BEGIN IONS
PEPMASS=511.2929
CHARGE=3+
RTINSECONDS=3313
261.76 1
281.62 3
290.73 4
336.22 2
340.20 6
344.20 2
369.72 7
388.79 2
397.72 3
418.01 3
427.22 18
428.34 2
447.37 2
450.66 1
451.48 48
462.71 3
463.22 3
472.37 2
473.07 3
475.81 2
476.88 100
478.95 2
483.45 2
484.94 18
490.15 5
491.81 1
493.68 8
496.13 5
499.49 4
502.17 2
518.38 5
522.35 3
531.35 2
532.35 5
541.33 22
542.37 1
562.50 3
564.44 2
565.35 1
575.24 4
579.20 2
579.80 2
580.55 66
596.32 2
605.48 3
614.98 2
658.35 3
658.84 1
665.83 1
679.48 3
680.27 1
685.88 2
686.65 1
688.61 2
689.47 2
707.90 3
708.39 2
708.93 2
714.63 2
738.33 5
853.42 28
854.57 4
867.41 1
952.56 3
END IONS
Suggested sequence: (+304.21)-AAAGYDVEK(+304.21), probability 99%
PTMs: a TMTpro tag on the N-terminus and a TMTpro tag on K9 | Elemental formula: C56[13C]14H112N12[15N]4O21 | Error: +1.9 ppm | Explained intensity: 68% | Cleavages seen: 7 of 8 | Neutral mass: 1530.857 Da | Order not shown by the fragments: A1-A2
Peak labels: y1 451.48, y2 580.55, y3 679.48, y4^2 397.72, b2 447.37, b3 518.38, b4 575.24, b5 738.33, b6 853.42, b6^2 427.22, b7 952.56, b7^2 476.88, b8^2 541.33, b6 M+1 854.57

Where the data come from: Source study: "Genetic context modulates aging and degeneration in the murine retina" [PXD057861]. The analysed material came from Mus musculus. The sample: material: retina; mixed conditions: nine mouse strains at 4, 12 and 18 months, both sexes, plus pooled carrier channel. Proteolytic enzyme: trypsin. Spectra were recorded on Orbitrap Eclipse using CID fragmentation. Fragment tolerance: 0.5 m/z.